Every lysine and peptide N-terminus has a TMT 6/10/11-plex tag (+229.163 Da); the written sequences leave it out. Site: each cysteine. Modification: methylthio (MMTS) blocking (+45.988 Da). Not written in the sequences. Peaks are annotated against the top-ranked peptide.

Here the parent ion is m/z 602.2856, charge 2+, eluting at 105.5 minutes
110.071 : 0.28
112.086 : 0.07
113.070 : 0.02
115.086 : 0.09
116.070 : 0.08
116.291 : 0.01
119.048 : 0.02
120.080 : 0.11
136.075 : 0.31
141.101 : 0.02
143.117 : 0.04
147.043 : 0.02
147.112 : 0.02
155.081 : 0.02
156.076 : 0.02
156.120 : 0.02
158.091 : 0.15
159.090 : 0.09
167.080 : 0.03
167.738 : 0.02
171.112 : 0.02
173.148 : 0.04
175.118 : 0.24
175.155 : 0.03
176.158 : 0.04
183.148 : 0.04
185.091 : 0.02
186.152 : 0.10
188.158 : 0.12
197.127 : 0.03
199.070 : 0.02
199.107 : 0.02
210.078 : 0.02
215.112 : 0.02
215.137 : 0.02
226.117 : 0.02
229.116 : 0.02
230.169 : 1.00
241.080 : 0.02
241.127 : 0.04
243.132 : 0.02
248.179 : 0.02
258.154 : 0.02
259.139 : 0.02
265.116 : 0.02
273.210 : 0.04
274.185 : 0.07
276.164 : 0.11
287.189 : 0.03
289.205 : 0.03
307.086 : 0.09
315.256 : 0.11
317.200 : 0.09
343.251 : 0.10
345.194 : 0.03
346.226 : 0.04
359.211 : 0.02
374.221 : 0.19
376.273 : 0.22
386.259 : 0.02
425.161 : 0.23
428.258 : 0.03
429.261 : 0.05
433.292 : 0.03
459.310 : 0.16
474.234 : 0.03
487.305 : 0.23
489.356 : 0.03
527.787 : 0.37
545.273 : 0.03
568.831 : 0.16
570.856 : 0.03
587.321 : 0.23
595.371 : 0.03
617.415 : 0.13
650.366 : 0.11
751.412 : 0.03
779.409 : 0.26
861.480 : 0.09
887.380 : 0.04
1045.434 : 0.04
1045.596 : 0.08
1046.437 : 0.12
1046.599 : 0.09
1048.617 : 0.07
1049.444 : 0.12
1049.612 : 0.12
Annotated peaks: 425.161 [y3], 317.200 [b1], 374.221 [b2], 487.305 [b3], 650.366 [b4], 779.409 [b5], 307.086 [y2-NH3], 289.205 [a1], 346.226 [a2], 459.310 [a3], 751.412 [a5], 112.086 [imm(R-NH3)], 136.075 [imm(Y)], 230.169 [tag ion]
Proposed peptide: SGIYETRC
Chance of being right: 95%
Runners-up: none
Modified residues: only the fixed ones
Mass error: -5.0 ppm
Intensity explained: 37%
Cleavages seen: 5 of 7
Neutral mass: 1202.557 Da

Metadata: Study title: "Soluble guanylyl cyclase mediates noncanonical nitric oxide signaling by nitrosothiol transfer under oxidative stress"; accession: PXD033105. Organisms in this study: Mus musculus and Rattus norvegicus. The proteins were cleaved with trypsin. These spectra were measured on Q Exactive HF.